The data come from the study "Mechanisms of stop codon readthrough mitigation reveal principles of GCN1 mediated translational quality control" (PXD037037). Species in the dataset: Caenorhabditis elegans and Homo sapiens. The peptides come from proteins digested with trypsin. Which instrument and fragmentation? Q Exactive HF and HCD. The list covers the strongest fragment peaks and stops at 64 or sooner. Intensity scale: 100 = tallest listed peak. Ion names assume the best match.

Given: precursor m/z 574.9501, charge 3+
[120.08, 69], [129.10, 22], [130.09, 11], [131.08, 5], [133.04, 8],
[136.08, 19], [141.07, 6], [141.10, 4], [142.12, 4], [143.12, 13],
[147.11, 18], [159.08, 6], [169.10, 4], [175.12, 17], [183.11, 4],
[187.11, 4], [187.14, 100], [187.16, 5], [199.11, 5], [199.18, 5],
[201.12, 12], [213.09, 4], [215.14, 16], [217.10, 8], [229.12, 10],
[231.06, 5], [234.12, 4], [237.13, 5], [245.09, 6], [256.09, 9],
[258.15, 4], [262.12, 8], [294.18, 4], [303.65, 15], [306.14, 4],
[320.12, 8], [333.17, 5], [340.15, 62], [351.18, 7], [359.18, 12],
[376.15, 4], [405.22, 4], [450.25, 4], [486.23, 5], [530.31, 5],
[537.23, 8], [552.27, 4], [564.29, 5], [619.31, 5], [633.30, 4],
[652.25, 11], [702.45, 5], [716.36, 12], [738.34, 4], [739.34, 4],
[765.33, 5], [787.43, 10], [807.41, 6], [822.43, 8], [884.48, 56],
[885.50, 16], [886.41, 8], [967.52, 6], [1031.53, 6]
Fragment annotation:
120.08: imm F
175.12: y1
187.14: a2
215.14: b2
306.14: int(TGF)
787.43: y6
884.48: y7
967.52: y8-CH4SO
Possible peptides:
1. TLGDTGFM(ox)PPDK(cm)ITR	0.35